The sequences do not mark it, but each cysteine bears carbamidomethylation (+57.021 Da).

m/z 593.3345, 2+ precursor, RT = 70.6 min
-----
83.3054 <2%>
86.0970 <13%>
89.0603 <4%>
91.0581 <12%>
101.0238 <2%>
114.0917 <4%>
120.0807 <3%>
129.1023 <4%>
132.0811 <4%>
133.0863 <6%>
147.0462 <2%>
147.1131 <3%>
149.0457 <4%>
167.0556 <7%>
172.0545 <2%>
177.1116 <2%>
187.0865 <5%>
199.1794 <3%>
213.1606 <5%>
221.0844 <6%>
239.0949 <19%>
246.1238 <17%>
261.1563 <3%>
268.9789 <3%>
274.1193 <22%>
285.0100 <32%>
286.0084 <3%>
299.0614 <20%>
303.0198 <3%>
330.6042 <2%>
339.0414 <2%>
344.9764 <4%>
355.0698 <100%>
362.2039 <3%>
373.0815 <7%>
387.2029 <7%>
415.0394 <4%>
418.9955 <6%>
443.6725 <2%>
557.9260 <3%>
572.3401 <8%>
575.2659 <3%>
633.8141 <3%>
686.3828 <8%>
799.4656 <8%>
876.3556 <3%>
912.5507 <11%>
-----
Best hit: SWLINPLTNK (0.99)
PTMs: none; Formula: C55H88N14O15; Monoisotopic mass: 1184.6554 Da; Precursor mass error: -0.8 ppm; Backbone bonds with an ion: 7 of 9; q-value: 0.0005; Species: Saccharomyces cerevisiae; Observed mass: 1184.654 Da; Order not fixed by the main ion series: S1-W2, P6-L7
Fragment ions:
imm. L/I: 86.0970
y_1-H2O: 129.1023
y_1: 147.1131
a_2: 246.1238
y_2: 261.1563
b_2: 274.1193
y_3: 362.2039
b_3: 387.2029
y_5: 572.3401
y_6: 686.3828
y_7: 799.4656
y_8: 912.5507

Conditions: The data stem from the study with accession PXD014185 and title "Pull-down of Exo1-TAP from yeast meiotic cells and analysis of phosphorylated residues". Species: Saccharomyces cerevisiae. Sample conditions: strain: VBD2070; material: meiotic cells; genotype: ndt80 deletion, Exo1-TAP, inducible CDC5; treatment: CDC5 induction; time: 8 h 15 min in meiosis (1 h 15 min after CDC5 induction); medium: sporulation medium; extract: Exo1-TAP pull-down, excised gel band. Proteins were subjected to digestion with trypsin. Instrument: Q Exactive HF-X, HCD.